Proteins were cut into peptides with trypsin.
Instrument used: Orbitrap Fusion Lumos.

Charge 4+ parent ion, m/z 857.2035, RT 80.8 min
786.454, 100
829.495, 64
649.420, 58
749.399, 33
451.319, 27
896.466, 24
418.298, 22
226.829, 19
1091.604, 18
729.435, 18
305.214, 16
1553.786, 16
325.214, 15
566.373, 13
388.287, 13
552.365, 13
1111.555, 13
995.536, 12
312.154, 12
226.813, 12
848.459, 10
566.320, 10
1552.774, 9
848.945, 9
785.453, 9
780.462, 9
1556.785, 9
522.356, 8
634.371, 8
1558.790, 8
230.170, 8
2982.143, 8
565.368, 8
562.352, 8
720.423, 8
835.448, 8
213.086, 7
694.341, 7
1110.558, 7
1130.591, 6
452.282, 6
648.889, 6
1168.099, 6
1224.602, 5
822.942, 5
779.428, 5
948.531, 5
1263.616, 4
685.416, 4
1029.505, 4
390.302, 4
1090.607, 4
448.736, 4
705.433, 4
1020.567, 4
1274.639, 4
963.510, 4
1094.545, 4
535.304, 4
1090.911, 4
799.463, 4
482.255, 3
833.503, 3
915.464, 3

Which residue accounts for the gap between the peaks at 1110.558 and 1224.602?
gap=114.044; residue=asparagine (N); residue mass=114.043

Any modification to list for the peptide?
Yes. Modification entry: a TMTpro tag on the N-terminus, a TMTpro tag on K14 and a TMTpro tag on K22.

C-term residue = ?
Lysine (K).

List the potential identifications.
(+304.21)-ETVDFVDNYDGTEK(+304.21)IPDVMPTK(+304.21) (confidence 0.99)

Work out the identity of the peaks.
451.319 → y1
552.365 → y2
649.420 → y3
325.214 → y3^2+
780.462 → y4
1091.604 → y7
535.304 → b2
634.371 → b3
749.399 → b4
896.466 → b5
995.536 → b6
1110.558 → b7
1224.602 → b8
1111.555 → b14^2+
1168.099 → b15^2+
312.154 → int(PDV)
720.423 → int(GTEK(+304.21))
305.214 → whole tag

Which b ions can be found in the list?
b2, b3, b4, b5, b6, b7, b8, b14 and b15.

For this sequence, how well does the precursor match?
The error is -1.3 ppm relative to the theoretical m/z of 857.2046.